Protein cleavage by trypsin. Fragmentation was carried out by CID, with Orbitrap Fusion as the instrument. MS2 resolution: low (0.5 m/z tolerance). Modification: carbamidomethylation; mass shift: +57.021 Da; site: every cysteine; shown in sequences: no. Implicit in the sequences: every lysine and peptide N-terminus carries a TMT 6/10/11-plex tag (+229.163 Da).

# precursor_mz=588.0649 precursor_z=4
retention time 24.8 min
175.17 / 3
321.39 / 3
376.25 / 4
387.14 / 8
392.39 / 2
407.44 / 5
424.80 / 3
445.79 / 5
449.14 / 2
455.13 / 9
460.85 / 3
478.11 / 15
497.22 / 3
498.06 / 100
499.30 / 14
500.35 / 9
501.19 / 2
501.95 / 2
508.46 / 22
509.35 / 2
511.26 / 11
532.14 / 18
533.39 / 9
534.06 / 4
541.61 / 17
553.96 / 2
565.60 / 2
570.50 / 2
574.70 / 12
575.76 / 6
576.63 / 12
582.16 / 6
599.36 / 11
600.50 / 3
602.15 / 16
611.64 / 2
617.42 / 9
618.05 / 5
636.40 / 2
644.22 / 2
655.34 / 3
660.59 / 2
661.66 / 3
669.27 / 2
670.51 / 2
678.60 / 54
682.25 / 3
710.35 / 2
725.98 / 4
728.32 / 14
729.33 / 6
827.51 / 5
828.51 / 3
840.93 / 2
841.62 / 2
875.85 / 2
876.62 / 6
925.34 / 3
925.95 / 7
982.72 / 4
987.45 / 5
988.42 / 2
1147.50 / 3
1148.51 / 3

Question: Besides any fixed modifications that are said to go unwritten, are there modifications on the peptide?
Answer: No modifications to list.

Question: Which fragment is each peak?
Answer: 175.17 -> y1; 387.14 -> y3; 599.36 -> y5; 728.32 -> y6; 827.51 -> y7; 987.45 -> y8; 1147.50 -> y9; 574.70 -> y9(2+); 678.60 -> y11(2+); 498.06 -> b7(2+); 602.15 -> b9(2+); 455.13 -> b10(3+); 508.46 -> b11(3+); 541.61 -> b12(3+); 617.42 -> b14(3+); 710.35 -> y6-H2O; 600.50 -> y5+i; 729.33 -> y6+i; 828.51 -> y7+i; 988.42 -> y8+i; 1148.51 -> y9+i

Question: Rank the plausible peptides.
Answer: RGIIPLDAHCCVEVLPDR
How sure: secure
Other contenders: nothing close

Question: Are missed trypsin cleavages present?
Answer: Count: 1. Location: after R1.

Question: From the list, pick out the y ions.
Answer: y1, y3, y5, y6, y7, y8, y9 and y11.